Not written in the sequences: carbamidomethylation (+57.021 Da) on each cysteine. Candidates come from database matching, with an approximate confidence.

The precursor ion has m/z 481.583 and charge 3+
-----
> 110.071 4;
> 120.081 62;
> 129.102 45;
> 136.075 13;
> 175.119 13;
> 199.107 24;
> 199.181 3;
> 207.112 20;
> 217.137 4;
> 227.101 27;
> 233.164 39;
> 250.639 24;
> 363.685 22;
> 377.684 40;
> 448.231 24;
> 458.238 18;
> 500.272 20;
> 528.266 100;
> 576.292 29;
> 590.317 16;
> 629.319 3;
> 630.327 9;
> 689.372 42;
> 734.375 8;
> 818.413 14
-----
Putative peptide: SRFHPELQAAMR
ID confidence: 99%
Bonds covered: 6 of 11
Organism: Pseudomonas putida
Residues whose order the peaks leave open: S1-H4, A9-M11
Ions assigned: [(110.071, "immonium H"), (120.081, "immonium F"), (175.119, "y_1"), (199.107, "PE-CO internal"), (227.101, "PE internal"), (377.684, "b_6^2"), (448.231, "y_4"), (458.238, "y_8^2"), (500.272, "a_4"), (528.266, "b_4"), (576.292, "y_5"), (689.372, "y_6"), (818.413, "y_7")]

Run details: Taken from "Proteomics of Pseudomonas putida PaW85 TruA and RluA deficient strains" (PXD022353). Species of origin: Pseudomonas putida KT2440. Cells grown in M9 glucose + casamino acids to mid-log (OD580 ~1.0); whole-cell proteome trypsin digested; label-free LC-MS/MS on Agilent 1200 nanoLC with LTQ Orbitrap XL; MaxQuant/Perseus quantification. Experimental condition: strain: PaW85 (KT2440 isogenic); material: whole cells; genotype: rluA deletion; medium: M9 glucose + casamino acids; time: mid-log phase. Cleavage enzyme: trypsin. Acquisition instrument: LTQ Orbitrap XL.